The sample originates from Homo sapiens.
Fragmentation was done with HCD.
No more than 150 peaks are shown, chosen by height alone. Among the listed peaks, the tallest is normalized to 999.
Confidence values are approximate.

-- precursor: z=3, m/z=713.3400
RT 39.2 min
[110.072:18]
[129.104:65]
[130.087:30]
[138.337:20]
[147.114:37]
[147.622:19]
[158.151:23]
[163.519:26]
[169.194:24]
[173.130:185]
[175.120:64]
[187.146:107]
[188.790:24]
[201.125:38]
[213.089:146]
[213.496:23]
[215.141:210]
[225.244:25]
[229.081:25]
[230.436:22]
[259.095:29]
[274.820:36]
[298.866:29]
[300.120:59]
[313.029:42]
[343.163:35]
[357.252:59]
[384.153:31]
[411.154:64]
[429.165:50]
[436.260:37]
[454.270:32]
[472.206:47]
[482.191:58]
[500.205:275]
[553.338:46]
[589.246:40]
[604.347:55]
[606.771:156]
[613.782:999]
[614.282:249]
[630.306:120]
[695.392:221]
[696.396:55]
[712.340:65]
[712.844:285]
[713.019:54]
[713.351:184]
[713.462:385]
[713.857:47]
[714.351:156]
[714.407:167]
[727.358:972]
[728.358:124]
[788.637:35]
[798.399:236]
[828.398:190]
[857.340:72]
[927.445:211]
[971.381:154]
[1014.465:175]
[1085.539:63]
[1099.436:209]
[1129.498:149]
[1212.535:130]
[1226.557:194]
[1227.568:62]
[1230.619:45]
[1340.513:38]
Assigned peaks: 175.120 y1 | 630.306 y5 | 727.358 y6 | 798.399 y7 | 927.445 y8 | 1014.465 y9 | 1129.498 y10 | 1226.557 y11 | 613.782 y11(2+) | 713.351 p(3+) | 173.130 internal TV-28 | 187.146 internal LT-28 | 201.125 internal TV | 213.089 internal PD | 215.141 internal LT | 300.120 internal PDS | 429.165 internal PDSE | 500.205 internal PDSEA | 614.282 y11(2+) iso1 | 728.358 y6 iso1 | 1227.568 y11 iso1
Ranked matches:
* (carb)-NLTPSRTVPDSEAPPGWDR 0.90
Modified residues: carbamylation on the N-terminus
Formula: C91H140N28O32
Share of listed intensity explained: 58%
Protein's organism: Homo sapiens
Observed mass: 2136.998 Da
Stretches of unproven order: N1-V8, P15-D18